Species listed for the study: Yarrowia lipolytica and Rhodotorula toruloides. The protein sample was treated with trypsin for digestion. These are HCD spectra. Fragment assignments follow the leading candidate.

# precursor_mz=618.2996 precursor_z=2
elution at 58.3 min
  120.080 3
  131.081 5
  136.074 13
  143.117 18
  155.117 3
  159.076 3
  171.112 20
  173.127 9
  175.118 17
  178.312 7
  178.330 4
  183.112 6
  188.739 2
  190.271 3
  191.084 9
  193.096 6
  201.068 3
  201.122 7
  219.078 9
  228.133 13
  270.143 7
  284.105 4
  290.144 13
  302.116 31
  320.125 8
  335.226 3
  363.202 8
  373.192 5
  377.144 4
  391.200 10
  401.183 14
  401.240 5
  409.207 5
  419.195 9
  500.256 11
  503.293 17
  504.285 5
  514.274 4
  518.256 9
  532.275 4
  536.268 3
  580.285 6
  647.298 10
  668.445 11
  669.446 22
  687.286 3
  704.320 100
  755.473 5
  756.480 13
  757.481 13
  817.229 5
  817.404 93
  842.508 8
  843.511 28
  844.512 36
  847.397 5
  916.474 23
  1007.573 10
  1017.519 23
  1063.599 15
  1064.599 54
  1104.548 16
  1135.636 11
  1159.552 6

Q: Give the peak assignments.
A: 175.118 y1 +R; 290.144 y2 +D; 518.256 y4 +LD; 647.298 y5 +E; 704.320 y6 +G; 817.404 y7 +L; 409.207 y7++; 916.474 y8 +V; 1017.519 y9 +T; 1104.548 y10 +S; 219.078 b2 +MS; 320.125 b3 +T; 419.195 b4 +V; 532.275 b5 +L; 687.286 y6-NH3; 201.068 b2-H2O; 302.116 b3-H2O; 401.183 b4-H2O; 514.274 b5-H2O; 191.084 a2; 504.285 a5; 173.127 internal TV-CO; 183.112 internal TV-H2O; 201.122 internal TV; 401.240 internal STVL

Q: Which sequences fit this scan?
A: MSTVLGELDDR
Match confidence: 99%
Apparently also in the isolation window: VAGYSSPIVALR [z=2] - 171.112 b2; 228.133 b3; 391.200 b4; 668.445 y6; 755.473 y7; 842.508 y8